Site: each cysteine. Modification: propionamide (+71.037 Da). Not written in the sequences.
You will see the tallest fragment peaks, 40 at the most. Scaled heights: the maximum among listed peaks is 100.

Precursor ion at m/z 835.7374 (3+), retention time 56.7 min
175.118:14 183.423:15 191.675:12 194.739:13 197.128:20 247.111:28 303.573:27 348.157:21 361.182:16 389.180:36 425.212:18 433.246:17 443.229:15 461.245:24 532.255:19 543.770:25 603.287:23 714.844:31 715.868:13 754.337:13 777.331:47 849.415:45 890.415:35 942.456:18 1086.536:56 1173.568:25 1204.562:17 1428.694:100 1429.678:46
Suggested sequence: VM[Oxidation]TIPYQPMPASSPVICAGGQDR (prob. 0.99)
Molecular formula: C107H173N29O34S3; Intensity explained: 74%; Species: Bos taurus
Assigned peaks: y1 (175.118), y5 (532.255), y6 (603.287), y7 (777.331), y8 (890.415), y10 (1086.536), y10^2 (543.770), y11 (1173.568), y14 (1428.694), y14^2 (714.844), b2 (247.111), b3 (348.157), b4 (461.245), b7 (849.415), b4-H2O (443.229), a4 (433.246), int PV (197.128), int PYQ (389.180)

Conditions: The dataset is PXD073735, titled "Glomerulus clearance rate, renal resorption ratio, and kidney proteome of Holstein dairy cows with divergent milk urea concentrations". Sample from Bos taurus. Conditions of this sample: strain: German Holstein; material: kidney cortex and medulla; medium: total mixed ration, 15% crude protein. Digestion enzyme: trypsin. Analysis was carried out on Q Exactive HF.